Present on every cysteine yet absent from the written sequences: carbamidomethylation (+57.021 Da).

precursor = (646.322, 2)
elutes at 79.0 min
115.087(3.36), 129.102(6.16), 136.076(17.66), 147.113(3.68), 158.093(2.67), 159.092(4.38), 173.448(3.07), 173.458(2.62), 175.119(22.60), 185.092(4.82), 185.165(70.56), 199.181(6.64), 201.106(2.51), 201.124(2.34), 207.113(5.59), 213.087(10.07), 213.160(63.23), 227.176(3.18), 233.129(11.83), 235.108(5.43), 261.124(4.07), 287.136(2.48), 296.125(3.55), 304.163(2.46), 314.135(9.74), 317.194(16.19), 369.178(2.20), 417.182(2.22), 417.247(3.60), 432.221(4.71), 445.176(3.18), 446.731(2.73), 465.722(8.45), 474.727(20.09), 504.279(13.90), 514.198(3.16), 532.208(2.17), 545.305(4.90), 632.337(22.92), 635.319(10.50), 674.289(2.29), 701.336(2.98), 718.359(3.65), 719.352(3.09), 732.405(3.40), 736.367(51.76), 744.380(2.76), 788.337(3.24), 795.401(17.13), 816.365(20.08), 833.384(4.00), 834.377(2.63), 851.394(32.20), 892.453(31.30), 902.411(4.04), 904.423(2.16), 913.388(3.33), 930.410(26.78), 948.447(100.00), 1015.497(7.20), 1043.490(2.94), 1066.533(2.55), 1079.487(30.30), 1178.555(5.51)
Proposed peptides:
1. IVMPDTMSIER (very high, 99%)
Mods: none
Molecular formula: C54H94N14O18S2
Theoretical neutral mass: 1290.6312 Da
Intensity explained: 64%
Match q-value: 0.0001
From protein: cysteine synthase (cysK, D5RBE8)
Measured neutral mass: 1290.629 Da
What each peak is: 158.09 = y(1)-17; 175.12 = y(1); 185.09 = internal-PD-28; 185.17 = a(2); 201.12 = internal-SI; 213.09 = internal-PD; 213.16 = b(2); 287.14 = y(2)-17; 296.13 = internal-PDT-18; 304.16 = y(2); 314.14 = internal-PDT; 417.25 = y(3); 445.18 = internal-MPDT; 465.72 = y(8)-18^2; 474.73 = y(8)^2; 504.28 = y(4); 532.21 = internal-PDTMS; 635.32 = y(5); 718.36 = y(6)-18; 736.37 = y(6); 833.38 = y(7)-18; 851.39 = y(7); 948.45 = y(8); 1079.49 = y(9); 1178.56 = y(10)

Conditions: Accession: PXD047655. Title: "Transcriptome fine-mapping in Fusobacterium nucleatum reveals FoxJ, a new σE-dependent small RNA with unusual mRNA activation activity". The analysed material came from Fusobacterium nucleatum subsp. nucleatum ATCC 23726. Conditions of this sample: strain: ATCC 23726; material: cells; genome: NZ_CP028109.1. The digestion used trypsin. Run on Orbitrap Fusion, fragmented with HCD.